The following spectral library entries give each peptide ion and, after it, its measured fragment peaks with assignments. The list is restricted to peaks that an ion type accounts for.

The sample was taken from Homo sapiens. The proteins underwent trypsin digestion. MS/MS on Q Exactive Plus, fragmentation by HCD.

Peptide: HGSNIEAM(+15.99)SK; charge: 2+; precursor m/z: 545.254
m/z 84.081, Int. 15 [Imm-K-NH3]
m/z 110.072, Int. 100 [Imm-H]
m/z 129.102, Int. 24 [y1-H2O]
m/z 130.086, Int. 5 [y1-NH3]
m/z 147.113, Int. 16 [y1]
m/z 167.092, Int. 5 [a2]
m/z 195.088, Int. 35 [b2]
m/z 234.144, Int. 15 [y2]
m/z 317.182, Int. 4 [y3-CH4SO]
m/z 452.215, Int. 6 [y4]
m/z 513.255, Int. 74 [prec-CH4SO^2+]
m/z 536.243, Int. 16 [prec-H2O^2+]
m/z 638.284, Int. 5 [b6]
m/z 709.321, Int. 9 [b7]
m/z 831.410, Int. 4 [y8-CH4SO]
m/z 895.410, Int. 5 [y8]
m/z 934.414, Int. 3 [y9-H2O]
m/z 952.430, Int. 12 [y9]
Probability: 99%

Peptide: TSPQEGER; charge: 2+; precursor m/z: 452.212
m/z 70.066, Int. 32 [Imm-P]
m/z 74.061, Int. 5 [a1]
m/z 84.045, Int. 2 [Imm-E-H2O]
m/z 101.071, Int. 1 [Imm-Q]
m/z 161.092, Int. 30 [a2]
m/z 175.119, Int. 10 [y1]
m/z 189.087, Int. 19 [b2]
m/z 198.124, Int. 3 [int. PQ-CO]
m/z 226.118, Int. 10 [int. PQ]
m/z 300.641, Int. 2 [y5-H2O^2+]
m/z 349.659, Int. 12 [y6-NH3^2+]
m/z 355.159, Int. 2 [int. PQE]
m/z 358.172, Int. 100 [y6^2+]
m/z 361.181, Int. 6 [y3]
m/z 401.688, Int. 5 [y7^2+]
m/z 490.226, Int. 16 [y4]
m/z 601.262, Int. 4 [y5-NH3]
m/z 618.284, Int. 13 [y5]
m/z 715.336, Int. 33 [y6]
Probability: 99%

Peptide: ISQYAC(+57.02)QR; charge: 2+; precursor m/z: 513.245
m/z 84.045, Int. 8 [Imm-Q-NH3]
m/z 86.097, Int. 100 [Imm-L/I]
m/z 101.071, Int. 29 [Imm-Q]
m/z 136.075, Int. 10 [Imm-Y]
m/z 173.128, Int. 11 [a2]
m/z 175.119, Int. 24 [y1]
m/z 463.206, Int. 14 [y3]
m/z 534.243, Int. 23 [y4]
m/z 697.307, Int. 37 [y5]
m/z 825.358, Int. 13 [y6]
m/z 912.397, Int. 26 [y7]
Probability: 99%

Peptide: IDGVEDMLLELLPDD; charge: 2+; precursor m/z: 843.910
m/z 185.092, Int. 12 [int. PD-CO]
m/z 213.087, Int. 34 [int. PD]
m/z 227.067, Int. 2 [int. ED-H2O]
m/z 229.118, Int. 2 [b2]
m/z 243.135, Int. 2 [int. LE]
m/z 245.076, Int. 11 [int. ED]
m/z 249.071, Int. 11 [y2]
m/z 328.116, Int. 4 [y3-H2O]
m/z 346.124, Int. 100 [y3]
m/z 356.219, Int. 2 [int. LLE]
m/z 459.209, Int. 7 [y4]
m/z 760.319, Int. 5 [b7]
m/z 873.405, Int. 6 [b8]
m/z 1115.528, Int. 5 [b10]
Probability: 99%

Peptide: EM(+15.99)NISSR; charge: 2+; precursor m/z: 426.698
m/z 60.045, Int. 10 [Imm-S]
m/z 84.045, Int. 22 [Imm-E-H2O]
m/z 86.097, Int. 31 [Imm-L/I]
m/z 102.055, Int. 21 [a1]
m/z 175.071, Int. 5 [int. SS]
m/z 175.119, Int. 41 [y1]
m/z 259.074, Int. 39 [b2-H2O]
m/z 262.150, Int. 22 [y2]
m/z 277.086, Int. 4 [b2]
m/z 332.158, Int. 4 [y3-NH3]
m/z 349.183, Int. 100 [y3]
m/z 373.119, Int. 35 [b3-H2O]
m/z 462.267, Int. 21 [y4]
m/z 559.280, Int. 14 [y5-NH3]
m/z 576.310, Int. 68 [y5]
Probability: 99%